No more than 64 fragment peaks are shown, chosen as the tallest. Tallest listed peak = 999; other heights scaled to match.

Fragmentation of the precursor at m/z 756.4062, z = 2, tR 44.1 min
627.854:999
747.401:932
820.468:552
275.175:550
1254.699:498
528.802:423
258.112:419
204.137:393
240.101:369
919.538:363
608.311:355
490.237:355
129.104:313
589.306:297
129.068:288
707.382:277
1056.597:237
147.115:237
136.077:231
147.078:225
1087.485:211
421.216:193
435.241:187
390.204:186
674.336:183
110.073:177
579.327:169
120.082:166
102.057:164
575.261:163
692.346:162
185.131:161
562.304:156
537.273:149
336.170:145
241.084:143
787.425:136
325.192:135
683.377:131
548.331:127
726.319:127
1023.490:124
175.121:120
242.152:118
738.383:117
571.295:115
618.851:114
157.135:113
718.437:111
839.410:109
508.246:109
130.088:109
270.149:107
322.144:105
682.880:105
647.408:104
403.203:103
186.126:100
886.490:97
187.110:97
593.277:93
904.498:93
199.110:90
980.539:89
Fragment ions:
m/z 147.12: y1
m/z 204.14: y2
m/z 275.18: y3
m/z 390.20: y4
m/z 537.27: y5
m/z 608.31: y6
m/z 707.38: y7
m/z 820.47: y8
m/z 919.54: y9
m/z 1056.60: y10
m/z 528.80: y10++
m/z 579.33: y11++
m/z 1254.70: y12
m/z 627.85: y12++
m/z 258.11: b2
m/z 593.28: b5
m/z 692.35: b6
m/z 904.50: b8
m/z 129.10: y1-H2O
m/z 130.09: y1-NH3
m/z 186.13: y2-H2O
m/z 187.11: y2-NH3
m/z 618.85: y12-H2O++
m/z 682.88: y13-H2O++
m/z 683.38: y13-NH3++
m/z 240.10: b2-H2O
m/z 241.08: b2-NH3
m/z 575.26: b5-H2O
m/z 674.34: b6-H2O
m/z 787.43: b7-H2O
m/z 886.49: b8-H2O
m/z 102.06: a1
m/z 747.40: parent-H2O++
m/z 129.07: AG internal
m/z 199.11: PT internal
m/z 336.17: PTH internal
m/z 435.24: PTHV internal
m/z 110.07: imm(H)
m/z 120.08: imm(F)
Top candidate: EQPTHVLVAFDAGK
Conf.: very strong
Monoisotopic mass: 1510.7780 Da | Precursor mass error: +13.1 ppm | Matched intensity: 73% | Protein match: DNA polymerase I (polA, A0AAW9K2K1)

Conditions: The peptides result from digestion with trypsin. Measured on Q Exactive HF-X (HCD).